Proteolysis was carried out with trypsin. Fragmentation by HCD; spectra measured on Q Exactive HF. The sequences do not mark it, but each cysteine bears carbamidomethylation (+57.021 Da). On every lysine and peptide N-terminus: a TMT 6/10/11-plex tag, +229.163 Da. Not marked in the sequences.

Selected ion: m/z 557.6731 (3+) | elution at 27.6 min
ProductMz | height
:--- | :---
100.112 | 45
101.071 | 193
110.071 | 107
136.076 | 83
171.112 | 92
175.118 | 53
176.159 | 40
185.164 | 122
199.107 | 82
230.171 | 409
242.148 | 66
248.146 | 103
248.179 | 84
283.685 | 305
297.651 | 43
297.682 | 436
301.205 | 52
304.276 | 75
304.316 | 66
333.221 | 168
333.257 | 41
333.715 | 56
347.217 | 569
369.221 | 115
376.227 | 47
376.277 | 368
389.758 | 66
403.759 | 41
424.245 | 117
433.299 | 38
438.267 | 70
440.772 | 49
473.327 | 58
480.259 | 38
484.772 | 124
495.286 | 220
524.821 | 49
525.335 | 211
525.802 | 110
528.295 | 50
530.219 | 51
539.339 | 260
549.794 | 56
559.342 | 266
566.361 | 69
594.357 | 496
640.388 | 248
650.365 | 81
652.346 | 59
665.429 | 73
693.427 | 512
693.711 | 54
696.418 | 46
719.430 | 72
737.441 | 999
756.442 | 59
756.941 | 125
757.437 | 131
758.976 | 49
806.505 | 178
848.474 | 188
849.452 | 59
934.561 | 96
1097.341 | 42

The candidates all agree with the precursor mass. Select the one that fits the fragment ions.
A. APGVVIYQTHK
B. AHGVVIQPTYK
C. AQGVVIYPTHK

The answer is AHGVVIQPTYK, option B. b and y ions matched to peaks: 3 for A, 16 for B and 2 for C.

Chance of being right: 0.99
Ion assignments: y1 (376.277); y2 (539.339); y3 (640.388); y4 (737.441); y4++ (369.221); b1 (301.205); b2 (438.267); b3 (495.286); b3++ (248.146); b4 (594.357); b4++ (297.682); b5 (693.427); b5++ (347.217); b6 (806.505); b6++ (403.759); b7 (934.561); y4-H2O (719.430); y5-NH3 (848.474); y5-H2O++ (424.245); a4 (566.361); a5 (665.429); int. PT-CO (171.112); int. PT (199.107); int. IQ (242.148); Imm-Q (101.071); Imm-H (110.071); Imm-Y (136.076); cleaved tag (230.171)